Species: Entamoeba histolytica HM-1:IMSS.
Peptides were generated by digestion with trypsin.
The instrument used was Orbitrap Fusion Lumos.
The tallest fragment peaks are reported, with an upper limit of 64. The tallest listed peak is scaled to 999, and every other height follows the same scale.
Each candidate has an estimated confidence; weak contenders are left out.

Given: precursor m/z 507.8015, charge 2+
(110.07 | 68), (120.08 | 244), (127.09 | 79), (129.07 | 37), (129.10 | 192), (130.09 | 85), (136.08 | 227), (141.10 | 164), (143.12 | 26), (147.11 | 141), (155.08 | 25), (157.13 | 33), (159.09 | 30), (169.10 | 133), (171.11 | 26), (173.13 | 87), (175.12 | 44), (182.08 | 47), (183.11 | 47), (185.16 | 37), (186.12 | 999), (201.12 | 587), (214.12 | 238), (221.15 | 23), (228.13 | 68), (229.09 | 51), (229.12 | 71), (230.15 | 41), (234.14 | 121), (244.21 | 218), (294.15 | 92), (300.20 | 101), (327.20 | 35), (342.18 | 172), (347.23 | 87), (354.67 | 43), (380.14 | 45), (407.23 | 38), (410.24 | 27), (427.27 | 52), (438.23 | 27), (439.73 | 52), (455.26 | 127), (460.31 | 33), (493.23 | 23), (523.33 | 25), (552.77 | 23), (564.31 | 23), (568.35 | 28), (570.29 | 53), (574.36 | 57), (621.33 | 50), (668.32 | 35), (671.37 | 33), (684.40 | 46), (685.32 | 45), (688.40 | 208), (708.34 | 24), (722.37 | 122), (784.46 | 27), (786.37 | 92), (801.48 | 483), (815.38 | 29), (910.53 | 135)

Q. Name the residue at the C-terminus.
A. K, that is, lysine.

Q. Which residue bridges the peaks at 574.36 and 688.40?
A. Observed 114.04, residue mass 114.04, matched to asparagine (N).

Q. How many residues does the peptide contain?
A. Number of residues: 9.

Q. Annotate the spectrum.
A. 129.10 = y1-H2O, 130.09 = y1-NH3, 147.11 = y1, 186.12 = a2, 214.12 = b2, 234.14 = y2, 327.20 = b3, 342.18 = internal LNN, 347.23 = y3, 455.26 = internal LNNL, 460.31 = y4, 574.36 = y5, 671.37 = y6-NH3, 688.40 = y6, 784.46 = y7-NH3, 801.48 = y7

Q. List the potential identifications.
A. NVLNNLLSK (0.99)

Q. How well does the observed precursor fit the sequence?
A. +1.5 ppm, based on a calculated m/z of 507.8007.